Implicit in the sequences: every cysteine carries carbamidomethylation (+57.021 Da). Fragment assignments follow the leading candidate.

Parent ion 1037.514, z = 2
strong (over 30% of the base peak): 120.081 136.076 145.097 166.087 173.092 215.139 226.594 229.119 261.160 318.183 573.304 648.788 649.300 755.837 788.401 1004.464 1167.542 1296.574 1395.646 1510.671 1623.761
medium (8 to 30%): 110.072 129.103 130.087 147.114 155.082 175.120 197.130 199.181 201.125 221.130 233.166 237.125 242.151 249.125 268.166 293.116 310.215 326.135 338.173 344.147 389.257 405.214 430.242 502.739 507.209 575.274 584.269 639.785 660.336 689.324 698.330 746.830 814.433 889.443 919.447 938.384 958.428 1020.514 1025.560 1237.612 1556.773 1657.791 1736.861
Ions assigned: 166.087: y1, 237.125: y2, 338.173: y3, 573.304: b5, 660.336: b6, 788.401: b7, 889.443: b8, 1004.464: b9, 502.739: b9²⁺, 1167.542: b10, 584.269: b10²⁺, 1296.574: b11, 648.788: b11²⁺, 1395.646: b12, 698.330: b12²⁺, 1510.671: b13, 755.837: b13²⁺, 1623.761: b14, 1736.861: b15, 919.447: b16²⁺, 575.274: b10-H2O²⁺, 639.785: b11-H2O²⁺, 689.324: b12-H2O²⁺, 746.830: b13-H2O²⁺, 145.097: internal TA-CO, 155.082: internal TA-H2O, 173.092: internal TA, 197.130: internal IT-H2O, 201.125: internal TV, 215.139: internal IT, 229.119: internal EV, 293.116: internal YE, 326.135: internal EVD-H2O, 344.147: internal EVD, 507.209: internal DYEV, 120.081: Imm-F, 136.076: Imm-Y
Best match: SRETVSQTDYEVDLITAF
Probability correct: 99%
Mods: none; Matched intensity: 68%; Backbone bonds with an ion: 13 of 17; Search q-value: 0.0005; Cleavage: one end was not made by the enzyme; Order not fixed by the main ion series: S1-V5

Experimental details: Source species: Arabidopsis thaliana. Recorded for this sample: strain: Col-0; genotype: wild type; treatment: 15N metabolic labelling. Proteolysis was carried out with trypsin. The fragmentation method was HCD, and the measurements were made on Orbitrap Exploris 240.